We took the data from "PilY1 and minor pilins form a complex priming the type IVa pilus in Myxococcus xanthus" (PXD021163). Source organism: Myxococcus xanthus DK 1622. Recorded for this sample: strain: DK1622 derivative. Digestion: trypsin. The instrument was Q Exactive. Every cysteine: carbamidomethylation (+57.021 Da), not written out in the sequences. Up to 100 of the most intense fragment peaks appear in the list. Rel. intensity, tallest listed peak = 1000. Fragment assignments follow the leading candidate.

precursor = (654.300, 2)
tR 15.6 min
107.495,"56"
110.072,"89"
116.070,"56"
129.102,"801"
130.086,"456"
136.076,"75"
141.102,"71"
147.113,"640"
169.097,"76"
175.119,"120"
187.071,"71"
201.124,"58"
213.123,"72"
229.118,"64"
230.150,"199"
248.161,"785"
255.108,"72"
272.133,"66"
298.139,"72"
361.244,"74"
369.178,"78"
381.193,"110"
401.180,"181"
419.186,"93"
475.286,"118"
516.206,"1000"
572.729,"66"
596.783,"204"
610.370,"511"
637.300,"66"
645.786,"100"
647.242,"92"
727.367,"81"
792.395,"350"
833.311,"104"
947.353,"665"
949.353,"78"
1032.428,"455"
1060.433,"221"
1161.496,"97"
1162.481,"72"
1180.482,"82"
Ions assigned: y1+ +K (147.113); y2+ +T (248.161); y3+ +I (361.244); y4+ +N (475.286); y7+ +MGE (792.395); y10++ +REN(+0.98) (596.783); b2+ +DR (272.133); b3+ +E (401.180); b4+ +N(+0.98) (516.206); b5+ +M (647.242); b7+ +GE (833.311); b8+ +N (947.353); b9+ +I (1060.433); b10+ +T (1161.496); y1-H2O+ (129.102); y1-NH3+ (130.086); y2-H2O+ (230.150); b2-NH3+ (255.108); b10-NH3++ (572.729); p-NH3++ (645.786); internal GE (187.071)
Candidate: DREN(+0.98)MGENITK - very strong, 99%
Modified residues: deamidation on N4; Calculated monoisotopic mass: 1306.5823 Da; Explained intensity: 72%; Bonds covered: 9 of 10; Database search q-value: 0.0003; Species: Myxococcus xanthus; Order taken from the database: G6-E7